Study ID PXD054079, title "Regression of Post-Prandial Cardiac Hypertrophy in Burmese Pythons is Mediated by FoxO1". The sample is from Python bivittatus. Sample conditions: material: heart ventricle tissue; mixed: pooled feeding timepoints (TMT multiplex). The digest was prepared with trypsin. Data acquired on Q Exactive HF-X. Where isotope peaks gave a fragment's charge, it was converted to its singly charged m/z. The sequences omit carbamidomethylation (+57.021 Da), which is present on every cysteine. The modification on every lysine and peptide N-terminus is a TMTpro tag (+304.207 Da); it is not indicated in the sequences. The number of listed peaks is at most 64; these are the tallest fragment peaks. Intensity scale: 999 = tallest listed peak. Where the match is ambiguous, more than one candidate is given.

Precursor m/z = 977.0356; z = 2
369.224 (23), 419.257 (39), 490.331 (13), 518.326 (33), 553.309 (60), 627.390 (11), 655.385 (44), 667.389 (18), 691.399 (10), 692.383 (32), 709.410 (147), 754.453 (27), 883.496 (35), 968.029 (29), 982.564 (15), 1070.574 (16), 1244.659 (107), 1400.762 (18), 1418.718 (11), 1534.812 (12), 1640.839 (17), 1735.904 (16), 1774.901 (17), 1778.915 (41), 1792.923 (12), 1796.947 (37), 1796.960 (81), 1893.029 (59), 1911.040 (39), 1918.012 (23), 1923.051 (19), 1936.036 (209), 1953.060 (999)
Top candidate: NVHVEVFDRPSPPR (very strong)
Modifications: only the fixed ones
Molecular formula: C81[13C]7H138N24[15N]2O24
Calculated mass: 1952.0553 Da
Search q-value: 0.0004
From protein: Titin (TTN, A0A9F5I8Y1)
Organism: Python bivittatus
Residues the ladder does not order: F7-D8, P10-S11, P12-R14
Identified fragments:
369.224 23 y3
419.257 39 b1
490.331 13 a2
518.326 33 b2
553.309 60 y5
627.390 11 a3
655.385 44 b3
667.389 18 ?
691.399 10 y6-18
692.383 32 y6-17
709.410 147 y6
754.453 27 b4
883.496 35 b5
968.029 29 precursor-18^2
982.564 15 b6
1070.574 16 y9
1244.659 107 b8
1400.762 18 b9
1418.718 11 y12-17
1534.812 12 y13
1640.839 17 ?
1735.904 16 ?
1774.901 17 ?
1778.915 41 ?
1792.923 12 ?
1796.947 37 ?
1796.960 81 ?
1893.029 59 ?
1911.040 39 ?
1918.012 23 ?
1923.051 19 ?
1936.036 209 ?
1953.060 999 precursor